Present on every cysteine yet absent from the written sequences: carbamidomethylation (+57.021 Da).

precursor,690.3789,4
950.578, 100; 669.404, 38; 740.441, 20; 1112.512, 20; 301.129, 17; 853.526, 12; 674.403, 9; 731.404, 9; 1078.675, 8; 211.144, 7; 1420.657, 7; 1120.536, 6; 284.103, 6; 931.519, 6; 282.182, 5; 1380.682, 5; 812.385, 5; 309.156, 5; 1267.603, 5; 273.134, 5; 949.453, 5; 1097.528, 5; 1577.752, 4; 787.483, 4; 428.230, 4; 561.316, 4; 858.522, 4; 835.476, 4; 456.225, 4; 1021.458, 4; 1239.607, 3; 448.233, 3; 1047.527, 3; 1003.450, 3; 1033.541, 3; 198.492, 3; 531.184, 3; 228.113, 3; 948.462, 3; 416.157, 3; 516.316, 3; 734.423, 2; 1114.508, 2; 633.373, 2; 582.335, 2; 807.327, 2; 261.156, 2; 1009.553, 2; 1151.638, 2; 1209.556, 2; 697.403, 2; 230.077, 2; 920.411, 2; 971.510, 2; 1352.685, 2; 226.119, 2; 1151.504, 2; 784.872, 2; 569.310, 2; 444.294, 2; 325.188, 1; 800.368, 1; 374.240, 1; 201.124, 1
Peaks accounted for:
950.578 y9
669.404 y6
740.441 y7
1112.512 b9
301.129 b2
853.526 y8
1078.675 y10
211.144 internal-PL
1420.657 b12
282.182 internal-PLA
309.156 internal-NPP
273.134 a2
456.225 internal-PPNF
531.184 b4
416.157 b3
1209.556 b10
697.403 internal-PPNFLK
226.119 internal-PQ
569.310 internal-PPNFL
444.294 y4
325.188 internal-PQV
800.368 b6
Candidate sequences:
1. YHDDIRPTNPPNFLKPLAPQVGLR (prob. 99%)
PTMs: none
Chemical formula: C126H196N36O34
Mass error: +5.4 ppm
Bond coverage: 13 of 23
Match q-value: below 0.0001
Residues the ladder does not order: Y1-H2, I5-R6, P7-N9, P11-N12, F13-L14, P19-Q20, V21-R24

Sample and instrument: The sample was taken from Schistosoma mansoni. Adult worms perfused from mice at 45 days, fixed in RNAlater, microdissected; sonicated, RapiGest denaturation, reduction/alkylation, trypsin digestion; nano-LC-MS/MS DDA on Q Exactive HF, Orbitrap Fusion (CID/HCD) or Q Exactive (geLC). The sample: material: esophageal fragment; time: adult, 45 days after mouse infection. The digesting enzyme was trypsin.